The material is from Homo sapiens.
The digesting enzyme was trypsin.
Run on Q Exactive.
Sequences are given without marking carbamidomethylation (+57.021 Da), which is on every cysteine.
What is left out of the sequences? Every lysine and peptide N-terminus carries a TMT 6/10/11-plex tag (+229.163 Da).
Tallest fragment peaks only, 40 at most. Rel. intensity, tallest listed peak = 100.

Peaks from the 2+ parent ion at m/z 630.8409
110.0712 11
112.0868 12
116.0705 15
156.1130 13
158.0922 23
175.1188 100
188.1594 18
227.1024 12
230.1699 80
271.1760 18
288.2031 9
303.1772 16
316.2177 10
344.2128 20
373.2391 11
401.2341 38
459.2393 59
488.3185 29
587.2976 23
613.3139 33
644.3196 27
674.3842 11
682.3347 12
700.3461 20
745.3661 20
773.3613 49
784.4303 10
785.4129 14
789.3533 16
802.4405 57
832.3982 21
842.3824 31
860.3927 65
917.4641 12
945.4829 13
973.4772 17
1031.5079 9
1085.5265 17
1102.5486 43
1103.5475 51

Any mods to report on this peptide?
No, there is none to report.

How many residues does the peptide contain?
The peptide has 9 residues.

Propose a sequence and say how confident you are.
* NDQGESLIR - 0.99

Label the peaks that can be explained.
R-NH3 immonium at 112.09, y1-NH3 at 158.09, y1 at 175.12, cleaved tag at 230.17, y2-NH3 at 271.18, y2 at 288.20, a1 at 316.22, b1 at 344.21, b2 at 459.24, y4 at 488.32, b3 at 587.30, b4 at 644.32, y6 at 674.38, a5 at 745.37, b5 at 773.36, y7-H2O at 784.43, y7-NH3 at 785.41, y7 at 802.44, a6 at 832.40, b6-H2O at 842.38, b6 at 860.39, y8 at 917.46, a7 at 945.48, b7 at 973.48

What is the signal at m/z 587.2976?
The signal at m/z 587.2976 is annotated b3: the first 3 residues (NDQ), charge 1+.

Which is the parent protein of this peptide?
Protein MON2 homolog (MON2, Q7Z3U7), residues 915 to 923.